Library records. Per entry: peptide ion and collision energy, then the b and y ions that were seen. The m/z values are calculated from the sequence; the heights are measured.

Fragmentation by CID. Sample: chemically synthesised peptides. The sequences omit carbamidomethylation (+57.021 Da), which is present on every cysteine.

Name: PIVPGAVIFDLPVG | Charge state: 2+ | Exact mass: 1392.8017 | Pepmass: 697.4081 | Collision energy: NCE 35
m/z	Abund	Ion
211.144	6	b2
272.160	34	y3
310.213	41	b3
385.245	4	y4
407.265	1	b4
464.287	4	b5
500.271	9	y5
535.324	9	b6
634.392	62	b7
647.340	74	y6
747.476	79	b8
760.424	60	y7
859.492	6	y8
894.545	22	b9
987.551	1	y10
1009.572	17	b10
1084.604	100	y11
1122.656	66	b11
1183.672	1	y12
1219.708	1	b12

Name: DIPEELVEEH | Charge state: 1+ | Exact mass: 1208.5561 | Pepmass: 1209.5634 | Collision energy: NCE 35
m/z	Abund	Ion
414.162	6	y3
455.214	1	b4
513.230	12	y4
584.256	8	b5
626.314	11	y5
697.340	36	b6
755.357	11	y6
796.409	19	b7
884.400	3	y7
925.451	28	b8
981.452	100	y8
1054.494	50	b9
1094.536	48	y9

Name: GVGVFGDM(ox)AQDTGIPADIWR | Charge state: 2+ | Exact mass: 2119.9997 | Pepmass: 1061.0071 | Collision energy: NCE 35
m/z	Abund	Ion
313.187	1	b4
361.198	3	y2
460.255	1	b5
474.282	6	y3
517.277	1	b6
572.293	1	y10 2+
589.309	4	y4
632.304	1	b7
636.323	1	y11 2+
660.346	1	y5
757.399	100	y6
779.339	1	b8
802.872	1	y14 2+
831.383	1	y15 2+
850.376	1	b9
870.483	3	y7
904.917	5	y16 2+
927.505	7	y8
954.451	1	y17 2+
978.435	2	b10
982.962	3	y18 2+
1028.552	10	y9
1032.496	1	y19 2+
1093.462	4	b11
1143.579	5	y10
1194.510	2	b12
1251.531	1	b13
1271.638	3	y11
1342.675	3	y12
1364.615	29	b14
1461.668	1	b15
1489.710	2	y13
1532.705	1	b16
1604.737	1	y14
1647.732	1	b17
1661.759	3	y15
1760.816	1	b18
1808.827	1	y16
1946.895	1	b19
1964.917	1	y18

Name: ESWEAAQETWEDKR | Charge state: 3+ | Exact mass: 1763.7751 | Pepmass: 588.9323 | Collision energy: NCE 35
m/z	Abund	Ion
175.119	1	y1
209.624	1	y3 2+
217.082	1	b2
274.145	1	y4 2+
303.214	7	y2
367.185	18	y5 2+
403.161	1	b3
417.709	4	y6 2+
418.241	4	y3
482.230	12	y7 2+
532.204	1	b4
546.259	24	y8 2+
547.283	15	y4
581.778	93	y9 2+
603.241	1	b5
617.297	100	y10 2+
674.278	2	b6
681.818	74	y11 2+
733.363	1	y5
774.857	24	y12 2+
795.839	1	b13 2+
802.337	1	b7
818.374	3	y13 2+
834.410	1	y6
931.379	1	b8
963.453	1	y7
1032.427	1	b9
1091.512	1	y8
1462.576	1	b12